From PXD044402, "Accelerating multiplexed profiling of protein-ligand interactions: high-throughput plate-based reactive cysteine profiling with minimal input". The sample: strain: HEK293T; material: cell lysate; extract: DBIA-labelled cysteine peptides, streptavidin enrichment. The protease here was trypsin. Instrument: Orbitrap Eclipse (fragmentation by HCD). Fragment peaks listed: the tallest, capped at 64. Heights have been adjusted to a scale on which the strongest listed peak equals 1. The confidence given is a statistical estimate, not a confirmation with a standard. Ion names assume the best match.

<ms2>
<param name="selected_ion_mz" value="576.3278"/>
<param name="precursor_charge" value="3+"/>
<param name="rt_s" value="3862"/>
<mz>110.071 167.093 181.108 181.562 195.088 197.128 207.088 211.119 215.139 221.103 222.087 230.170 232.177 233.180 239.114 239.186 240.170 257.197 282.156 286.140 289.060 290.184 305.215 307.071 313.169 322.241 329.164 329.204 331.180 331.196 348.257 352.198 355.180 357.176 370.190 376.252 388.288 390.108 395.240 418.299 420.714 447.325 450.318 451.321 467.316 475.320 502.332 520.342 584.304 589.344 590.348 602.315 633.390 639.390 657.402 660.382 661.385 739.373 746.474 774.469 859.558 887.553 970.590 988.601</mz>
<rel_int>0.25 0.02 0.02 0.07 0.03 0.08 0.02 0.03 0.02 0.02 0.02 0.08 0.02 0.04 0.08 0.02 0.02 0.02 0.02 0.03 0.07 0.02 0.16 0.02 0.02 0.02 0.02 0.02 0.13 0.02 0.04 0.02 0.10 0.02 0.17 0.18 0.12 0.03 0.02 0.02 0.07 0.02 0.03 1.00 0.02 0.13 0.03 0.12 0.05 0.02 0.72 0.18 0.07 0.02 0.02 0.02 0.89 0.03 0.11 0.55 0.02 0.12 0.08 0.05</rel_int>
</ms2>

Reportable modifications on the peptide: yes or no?
Yes, the following: a TMTpro tag on the N-terminus, trioxidation on C9 and a TMTpro tag on K10.

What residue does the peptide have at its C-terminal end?
The residue is lysine (K).

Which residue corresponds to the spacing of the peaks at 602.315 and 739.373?
The residue matching the gap of 137.058 is histidine (H), residue mass 137.059.

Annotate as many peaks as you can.
- y(1) +K(tmtpro), 451.321
- y(2) +C(triox), 602.315
- y(3) +H, 739.373
- y(3)++, 370.190
- y(4)++ +T, 420.714
- b(1) +(tmtpro)-A, 376.252
- b(2) +V, 475.320
- b(3) +D, 590.348
- b(4) +A, 661.385
- b(5) +L, 774.469
- b(6) +L, 887.553
- b(7) +T, 988.601
- y(2)-H2O, 584.304
- b(7)-H2O, 970.590
- a(1), 348.257
- a(2), 447.325
- a(4), 633.390
- a(5), 746.474
- a(6), 859.558
- int LT-H2O, 197.128
- int TH-CO, 211.119
- int LT, 215.139
- int TH-H2O, 221.103
- int TH, 239.114
- int VDA, 286.140
- int HC(triox), 289.060
- int LTH, 352.198
- int THC(triox), 390.108
- imm(H), 110.071
- cleaved tag, 305.215

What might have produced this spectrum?
(tmtpro)-AVDALLTHC(triox)K(tmtpro), 90%